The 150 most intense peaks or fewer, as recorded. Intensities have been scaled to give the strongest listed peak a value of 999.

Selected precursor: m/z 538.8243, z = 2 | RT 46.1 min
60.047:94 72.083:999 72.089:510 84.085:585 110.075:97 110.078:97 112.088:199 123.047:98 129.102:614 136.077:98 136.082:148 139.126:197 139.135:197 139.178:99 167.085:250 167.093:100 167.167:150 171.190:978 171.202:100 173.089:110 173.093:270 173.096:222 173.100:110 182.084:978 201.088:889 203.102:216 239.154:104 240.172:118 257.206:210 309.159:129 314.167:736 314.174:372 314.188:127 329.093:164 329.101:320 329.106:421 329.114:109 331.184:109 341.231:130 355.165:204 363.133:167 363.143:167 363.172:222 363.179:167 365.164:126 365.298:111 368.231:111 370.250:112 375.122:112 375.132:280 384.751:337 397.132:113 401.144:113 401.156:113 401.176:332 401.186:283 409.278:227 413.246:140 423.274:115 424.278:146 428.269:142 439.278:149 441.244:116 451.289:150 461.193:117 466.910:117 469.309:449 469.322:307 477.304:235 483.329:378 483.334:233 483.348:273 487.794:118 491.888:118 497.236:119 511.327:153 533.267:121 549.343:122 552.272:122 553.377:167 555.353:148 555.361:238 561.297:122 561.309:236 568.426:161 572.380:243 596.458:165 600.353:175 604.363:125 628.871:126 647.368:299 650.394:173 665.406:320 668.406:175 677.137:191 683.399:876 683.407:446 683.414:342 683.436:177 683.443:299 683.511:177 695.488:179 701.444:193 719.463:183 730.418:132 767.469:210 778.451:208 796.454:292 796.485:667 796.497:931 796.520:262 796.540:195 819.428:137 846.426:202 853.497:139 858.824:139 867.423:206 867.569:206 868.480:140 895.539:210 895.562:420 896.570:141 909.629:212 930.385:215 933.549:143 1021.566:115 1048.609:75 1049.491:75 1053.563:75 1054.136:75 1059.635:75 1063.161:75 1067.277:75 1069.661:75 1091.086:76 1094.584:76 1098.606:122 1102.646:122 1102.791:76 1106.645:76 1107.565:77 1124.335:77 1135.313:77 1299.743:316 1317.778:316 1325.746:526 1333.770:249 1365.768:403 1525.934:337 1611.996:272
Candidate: AELLKQIVY [high, 99%]
Modified residues: none; Chemical formula: C51H85N11O14; Monoisotopic mass: 1075.6277 Da; Error: +5.8 ppm; Intensity explained: 20%; Bond coverage: 7 of 8; Protein: 26S proteasome non-ATPase regulatory subunit 5 (PSMD5, Q16401); Organism: Homo sapiens
Matched peaks: immonium V = 72.08, immonium Y = 136.08, a2 = 173.09, y1 = 182.08, b2 = 201.09, b3 = 314.17, internal-LKQ = 370.25, b8-H2O(2+) = 439.28, internal-LLKQ = 483.33, b5 = 555.35, y5 = 650.39, b6-H2O = 665.41, b6 = 683.41, b7 = 796.50, a8 = 867.57, b8 = 895.56, b8+i = 896.57

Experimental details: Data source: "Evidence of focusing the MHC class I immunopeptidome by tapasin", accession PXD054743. Sample organism: Homo sapiens. Recorded for this sample: strain: LCL 721.220; material: B-lymphoblast cell line; genotype: HLA-B*44:02 with tapasin; extract: MHC class I immunoaffinity purified peptides, acid eluted; fraction: 1. The analysis was done without digesting the sample with a protease. Source instrument: TripleTOF 5600.